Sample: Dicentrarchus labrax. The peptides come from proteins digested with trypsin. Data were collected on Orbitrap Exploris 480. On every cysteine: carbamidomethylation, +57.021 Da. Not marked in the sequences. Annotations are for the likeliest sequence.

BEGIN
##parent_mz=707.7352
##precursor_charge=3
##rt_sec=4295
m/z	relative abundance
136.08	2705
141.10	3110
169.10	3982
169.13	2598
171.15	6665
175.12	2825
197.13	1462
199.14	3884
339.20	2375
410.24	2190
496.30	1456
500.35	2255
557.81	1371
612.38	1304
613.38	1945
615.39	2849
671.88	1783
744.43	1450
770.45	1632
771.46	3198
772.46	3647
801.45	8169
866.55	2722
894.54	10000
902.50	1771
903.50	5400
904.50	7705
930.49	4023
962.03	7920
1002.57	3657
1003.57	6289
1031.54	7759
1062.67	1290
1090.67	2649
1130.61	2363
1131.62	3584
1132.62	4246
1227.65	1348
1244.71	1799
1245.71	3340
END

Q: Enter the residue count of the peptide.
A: 19 amino acid residues.

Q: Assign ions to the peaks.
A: {"175.12": "y1", "500.35": "y4", "615.39": "y5", "744.43": "y6", "801.45": "y7", "930.49": "y8", "1031.54": "y9", "1130.61": "y10", "1227.65": "y11", "962.03": "y17^2", "199.14": "b2", "894.54": "b8", "496.30": "b9^2", "1090.67": "b10", "1002.57": "y18-H2O^2", "339.20": "b6-NH3^2", "171.15": "a2", "866.55": "a8", "1062.67": "a10", "169.13": "internal PV-CO", "197.13": "internal PV"}

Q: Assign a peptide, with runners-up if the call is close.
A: VVLERPSLPVTEGEDVILR (confident, 99%)

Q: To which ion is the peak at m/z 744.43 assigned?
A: Ion y6 is the peak at m/z 744.43: the last 6 residues (EDVILR), charge 1+.

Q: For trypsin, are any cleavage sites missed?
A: Missed cleavages: none.

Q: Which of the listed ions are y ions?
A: y1, y4, y5, y6, y7, y8, y9, y10, y11 and y17.

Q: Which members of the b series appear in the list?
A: b2, b8, b9 and b10.